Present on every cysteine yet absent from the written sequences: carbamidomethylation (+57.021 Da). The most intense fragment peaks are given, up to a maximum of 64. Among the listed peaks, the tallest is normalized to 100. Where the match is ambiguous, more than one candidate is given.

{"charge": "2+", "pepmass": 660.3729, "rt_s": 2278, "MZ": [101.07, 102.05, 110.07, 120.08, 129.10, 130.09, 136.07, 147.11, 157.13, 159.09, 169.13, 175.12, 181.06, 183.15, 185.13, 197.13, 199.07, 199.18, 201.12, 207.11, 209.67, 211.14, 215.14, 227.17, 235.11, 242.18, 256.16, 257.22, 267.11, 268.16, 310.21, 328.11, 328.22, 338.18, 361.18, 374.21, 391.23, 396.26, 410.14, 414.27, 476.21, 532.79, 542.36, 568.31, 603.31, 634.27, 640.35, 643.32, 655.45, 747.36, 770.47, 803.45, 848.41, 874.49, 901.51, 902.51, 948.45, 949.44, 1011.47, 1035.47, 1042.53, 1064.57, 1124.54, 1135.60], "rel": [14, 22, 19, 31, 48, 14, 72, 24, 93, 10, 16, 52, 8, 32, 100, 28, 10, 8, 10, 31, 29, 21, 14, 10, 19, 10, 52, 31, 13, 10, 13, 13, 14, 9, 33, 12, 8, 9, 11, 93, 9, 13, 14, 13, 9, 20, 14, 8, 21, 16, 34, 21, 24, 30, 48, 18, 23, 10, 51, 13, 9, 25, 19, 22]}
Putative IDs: {"ALAYMDLKPGIK": 0.99}
Molecular formula: C61H102N14O16S
Theoretical neutral mass: 1318.7319 Da
Precursor mass error: -0.5 ppm
Intensity explained: 51%
Precursor neutral mass: 1318.731 Da
Order taken from the database: A1-L2, P9-I11
Labelled peaks: 129.10: y1-H2O+; 130.09: y1-NH3+; 136.07: imm. Y; 147.11: y1+; 157.13: a2+; 185.13: b2+; 207.11: int. AY-CO; 235.11: int. AY; 242.18: y2-H2O+; 256.16: b3+; 268.16: int. PGI; 328.22: y6++; 396.26: y4-H2O+; 410.14: int. YMD; 414.27: y4+; 532.79: y9++; 542.36: y5+; 568.31: y10++; 655.45: y6+; 770.47: y7+; 901.51: y8+; 1042.53: b10-H2O+; 1064.57: y9+; 1135.60: y10+

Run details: Digest: trypsin. MS instrument: Q Exactive HF-X.